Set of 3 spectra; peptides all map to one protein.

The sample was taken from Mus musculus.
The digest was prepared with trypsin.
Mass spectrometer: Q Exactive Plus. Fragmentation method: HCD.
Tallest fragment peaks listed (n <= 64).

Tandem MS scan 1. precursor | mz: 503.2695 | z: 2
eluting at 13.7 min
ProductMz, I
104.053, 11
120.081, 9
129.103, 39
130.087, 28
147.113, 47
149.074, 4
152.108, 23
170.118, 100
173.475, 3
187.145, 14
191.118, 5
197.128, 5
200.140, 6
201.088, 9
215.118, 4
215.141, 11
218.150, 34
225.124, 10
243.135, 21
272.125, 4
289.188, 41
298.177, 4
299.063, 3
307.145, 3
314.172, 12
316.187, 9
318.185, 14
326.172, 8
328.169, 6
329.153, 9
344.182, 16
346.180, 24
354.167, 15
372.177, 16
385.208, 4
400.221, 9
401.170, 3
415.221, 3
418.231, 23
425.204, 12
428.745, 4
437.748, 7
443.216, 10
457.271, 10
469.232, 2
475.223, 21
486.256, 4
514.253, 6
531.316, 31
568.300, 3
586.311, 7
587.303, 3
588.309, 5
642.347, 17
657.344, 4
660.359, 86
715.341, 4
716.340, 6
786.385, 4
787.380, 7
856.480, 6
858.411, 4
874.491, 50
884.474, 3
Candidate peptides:
  MK(hib)ELEAAK 0.90
What each peak is: 104.053 is M immonium | 129.103 is y1-H2O | 130.087 is y1-NH3 | 147.113 is y1 | 200.140 is y2-H2O | 201.088 is internal EA | 215.141 is internal EL-CO | 218.150 is y2 | 225.124 is internal EL-H2O | 243.135 is internal EL | 272.125 is internal EAA | 289.188 is y3 | 314.172 is internal LEA | 316.187 is internal K(hib)E-CO | 318.185 is a2 | 326.172 is internal K(hib)E-H2O | 328.169 is b2-H2O | 329.153 is b2-NH3 | 344.182 is internal K(hib)E | 346.180 is b2 | 354.167 is internal ELE-H2O | 372.177 is internal ELE | 385.208 is internal LEAA | 400.221 is y4-H2O | 418.231 is y4 | 428.745 is y7-H2O^2 | 437.748 is y7^2 | 443.216 is internal ELEA | 475.223 is b3 | 531.316 is y5 | 586.311 is internal K(hib)ELE | 588.309 is b4 | 642.347 is y6-H2O | 660.359 is y6 | 856.480 is y7-H2O | 874.491 is y7

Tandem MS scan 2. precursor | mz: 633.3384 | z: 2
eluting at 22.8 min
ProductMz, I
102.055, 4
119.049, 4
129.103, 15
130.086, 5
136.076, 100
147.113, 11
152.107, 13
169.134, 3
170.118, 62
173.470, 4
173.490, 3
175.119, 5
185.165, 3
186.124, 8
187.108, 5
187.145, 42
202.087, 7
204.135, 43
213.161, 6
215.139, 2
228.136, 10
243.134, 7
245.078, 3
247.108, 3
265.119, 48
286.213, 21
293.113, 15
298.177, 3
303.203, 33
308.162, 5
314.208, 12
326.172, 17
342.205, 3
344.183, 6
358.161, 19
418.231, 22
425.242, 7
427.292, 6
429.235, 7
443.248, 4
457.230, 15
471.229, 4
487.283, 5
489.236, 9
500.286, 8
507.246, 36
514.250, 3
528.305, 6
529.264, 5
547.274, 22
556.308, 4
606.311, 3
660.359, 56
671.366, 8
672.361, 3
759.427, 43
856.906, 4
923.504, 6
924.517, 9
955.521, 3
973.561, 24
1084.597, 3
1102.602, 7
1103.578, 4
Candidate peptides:
  YEK(hib)VLEDVGK 0.90
What each peak is: 102.055 is E immonium | 129.103 is y1-H2O | 130.086 is y1-NH3 | 136.076 is Y immonium | 147.113 is y1 | 185.165 is internal VL-CO | 186.124 is y2-H2O | 187.108 is y2-NH3 | 204.135 is y2 | 213.161 is internal VL | 215.139 is internal LE-CO | 243.134 is internal LE | 245.078 is internal ED | 265.119 is a2 | 286.213 is internal K(hib)V-CO | 293.113 is b2 | 303.203 is y3 | 314.208 is internal K(hib)V | 326.172 is internal EK(hib)-H2O | 342.205 is internal VLE | 344.183 is internal EK(hib) | 358.161 is internal LED | 418.231 is y4 | 425.242 is internal EK(hib)V-H2O | 427.292 is internal K(hib)VL | 443.248 is internal EK(hib)V | 457.230 is internal VLED | 487.283 is y8^2 | 489.236 is b3-H2O | 507.246 is b3 | 529.264 is y5-H2O | 547.274 is y5 | 606.311 is b4 | 660.359 is y6 | 759.427 is y7 | 973.561 is y8 | 1084.597 is y9-H2O | 1102.602 is y9

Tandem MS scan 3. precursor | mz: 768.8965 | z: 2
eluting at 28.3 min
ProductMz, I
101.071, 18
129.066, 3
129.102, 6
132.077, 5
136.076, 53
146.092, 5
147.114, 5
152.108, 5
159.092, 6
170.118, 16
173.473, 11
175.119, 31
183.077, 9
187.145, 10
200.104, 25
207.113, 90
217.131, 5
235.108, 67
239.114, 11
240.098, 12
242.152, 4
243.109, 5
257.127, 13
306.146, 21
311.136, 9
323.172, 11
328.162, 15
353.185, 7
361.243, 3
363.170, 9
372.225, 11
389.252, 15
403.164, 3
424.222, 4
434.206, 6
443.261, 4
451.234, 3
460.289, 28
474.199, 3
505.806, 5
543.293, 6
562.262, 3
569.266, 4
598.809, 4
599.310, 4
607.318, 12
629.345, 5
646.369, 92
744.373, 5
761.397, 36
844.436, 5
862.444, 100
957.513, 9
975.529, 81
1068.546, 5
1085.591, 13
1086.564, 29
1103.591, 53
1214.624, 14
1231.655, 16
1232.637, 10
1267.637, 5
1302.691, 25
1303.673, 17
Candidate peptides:
  AYAQQLTDWAK(hib)R 0.90
What each peak is: 101.071 is Q immonium | 136.076 is Y immonium | 159.092 is W immonium | 175.119 is y1 | 200.104 is internal AQ | 207.113 is a2 | 235.108 is b2 | 242.152 is internal QL | 257.127 is internal QQ | 306.146 is b3 | 328.162 is internal AQQ | 363.170 is internal YAQ | 372.225 is y2-NH3 | 389.252 is y2 | 403.164 is internal TDW | 434.206 is b4 | 443.261 is y3-NH3 | 460.289 is y3 | 474.199 is internal TDWA | 543.293 is y8-H2O^2 | 562.262 is b5 | 607.318 is y9-H2O^2 | 629.345 is y4-NH3 | 646.369 is y4 | 744.373 is y5-NH3 | 761.397 is y5 | 844.436 is y6-H2O | 862.444 is y6 | 957.513 is y7-H2O | 975.529 is y7 | 1086.564 is y8-NH3 | 1103.591 is y8 | 1214.624 is y9-NH3 | 1231.655 is y9 | 1302.691 is y10

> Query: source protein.
Protein kinase C and casein kinase substrate in neurons protein 1 (Pacsin1, Q61644).

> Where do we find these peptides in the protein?
AYAQQLTDWAKR (52-63), MKELEAAK (147-154), YEKVLEDVGK (206-215).

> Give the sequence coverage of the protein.
7% (30 of 441 residues).